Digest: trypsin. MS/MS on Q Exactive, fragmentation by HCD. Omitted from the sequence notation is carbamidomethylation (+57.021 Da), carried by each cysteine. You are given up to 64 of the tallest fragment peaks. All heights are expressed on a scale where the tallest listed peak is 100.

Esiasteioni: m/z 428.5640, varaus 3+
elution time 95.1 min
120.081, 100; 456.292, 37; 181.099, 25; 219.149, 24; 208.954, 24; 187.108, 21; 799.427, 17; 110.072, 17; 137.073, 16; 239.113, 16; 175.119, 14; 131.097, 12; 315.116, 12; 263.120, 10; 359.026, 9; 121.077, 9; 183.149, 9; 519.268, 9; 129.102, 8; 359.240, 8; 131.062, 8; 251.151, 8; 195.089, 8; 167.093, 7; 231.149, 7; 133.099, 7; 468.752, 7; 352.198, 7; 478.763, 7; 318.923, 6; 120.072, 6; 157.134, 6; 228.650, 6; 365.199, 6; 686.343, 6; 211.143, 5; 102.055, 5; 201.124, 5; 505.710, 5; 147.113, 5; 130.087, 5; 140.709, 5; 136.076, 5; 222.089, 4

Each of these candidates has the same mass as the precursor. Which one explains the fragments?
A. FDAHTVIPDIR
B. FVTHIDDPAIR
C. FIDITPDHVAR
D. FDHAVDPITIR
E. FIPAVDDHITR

B.

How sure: 99%
Fragment matches: 110.072 imm(H), 120.081 imm(F), 175.119 y1, 201.124 internal VT, 219.149 a2, 228.650 y4(2+), 239.113 internal TH, 251.151 internal HI, 352.198 internal THI, 359.240 y3, 456.292 y4, 468.752 y8(2+), 519.268 y9(2+), 686.343 y6, 799.427 y7